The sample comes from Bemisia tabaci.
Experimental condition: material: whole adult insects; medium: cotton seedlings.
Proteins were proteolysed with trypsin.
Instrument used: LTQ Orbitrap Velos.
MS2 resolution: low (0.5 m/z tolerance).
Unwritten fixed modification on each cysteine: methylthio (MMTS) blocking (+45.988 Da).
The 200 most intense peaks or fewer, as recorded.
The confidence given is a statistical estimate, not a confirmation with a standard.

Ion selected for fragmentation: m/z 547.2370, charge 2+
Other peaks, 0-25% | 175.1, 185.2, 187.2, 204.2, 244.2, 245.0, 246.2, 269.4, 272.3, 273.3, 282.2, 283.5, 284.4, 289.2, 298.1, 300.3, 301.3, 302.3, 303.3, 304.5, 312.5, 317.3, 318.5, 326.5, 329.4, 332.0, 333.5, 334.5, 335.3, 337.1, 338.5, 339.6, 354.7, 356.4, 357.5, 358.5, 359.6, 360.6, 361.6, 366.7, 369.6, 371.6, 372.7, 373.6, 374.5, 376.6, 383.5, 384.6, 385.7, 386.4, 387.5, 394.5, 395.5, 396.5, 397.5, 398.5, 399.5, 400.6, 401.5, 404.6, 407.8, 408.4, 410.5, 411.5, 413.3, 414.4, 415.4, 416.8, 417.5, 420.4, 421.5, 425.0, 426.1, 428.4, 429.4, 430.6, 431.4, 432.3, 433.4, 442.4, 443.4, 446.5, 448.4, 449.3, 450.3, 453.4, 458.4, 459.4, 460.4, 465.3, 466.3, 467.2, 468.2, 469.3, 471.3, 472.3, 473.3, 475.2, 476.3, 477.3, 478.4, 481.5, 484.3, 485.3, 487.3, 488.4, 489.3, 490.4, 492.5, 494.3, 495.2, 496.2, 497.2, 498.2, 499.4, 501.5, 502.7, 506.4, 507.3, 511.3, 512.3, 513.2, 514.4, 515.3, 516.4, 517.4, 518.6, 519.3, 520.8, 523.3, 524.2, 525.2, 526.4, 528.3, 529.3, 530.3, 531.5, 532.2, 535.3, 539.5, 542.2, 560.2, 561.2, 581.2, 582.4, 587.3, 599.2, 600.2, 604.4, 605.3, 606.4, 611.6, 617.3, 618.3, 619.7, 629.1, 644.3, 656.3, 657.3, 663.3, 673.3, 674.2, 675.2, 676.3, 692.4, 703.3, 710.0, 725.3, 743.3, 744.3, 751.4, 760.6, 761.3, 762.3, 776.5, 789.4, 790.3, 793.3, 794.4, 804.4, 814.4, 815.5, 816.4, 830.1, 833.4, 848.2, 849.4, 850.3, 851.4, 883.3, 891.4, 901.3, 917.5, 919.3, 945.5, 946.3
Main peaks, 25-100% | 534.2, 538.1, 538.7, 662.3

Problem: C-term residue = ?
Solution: R, arginine.

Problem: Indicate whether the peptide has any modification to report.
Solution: No, nothing to report.

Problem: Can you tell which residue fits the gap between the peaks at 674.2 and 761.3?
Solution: Difference 87.1, in line with serine (S) (residue mass 87.0).

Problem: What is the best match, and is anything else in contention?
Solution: GGEGMGAGGSSAR (confidence 99%)

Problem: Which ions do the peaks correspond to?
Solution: 662.3 y8, 534.2 y6, 538.1 parent-H2O++, 663.3 y8 M+1, 605.3 y7, 414.4 b5-H2O, 477.3 y5, 432.3 b5, 850.3 y10, 535.3 y6 M+1, 793.3 y9, 599.2 b8-H2O, 560.2 b7, 471.3 b6-H2O, 420.4 y4, 617.3 b8, 489.3 b6, 851.4 y10 M+1, 606.4 y7 M+1, 794.4 y9 M+1, 656.3 b9-H2O, 542.2 b7-H2O, 743.3 b10-H2O, 433.4 b5 M+1, 761.3 b10, 600.2 b8-H2O M+1, 478.4 y5 M+1, 415.4 b5-H2O M+1, 246.2 y2, 919.3 b12, 244.2 b3, 301.3 b4, 175.1 y1, 674.2 b9, 644.3 y8-H2O, 472.3 b6-H2O M+1, 744.3 b10-H2O M+1, 561.2 b7 M+1, 762.3 b10 M+1, 421.5 y4 M+1, 657.3 b9-H2O M+1, 618.3 b8 M+1, 675.2 b9 M+1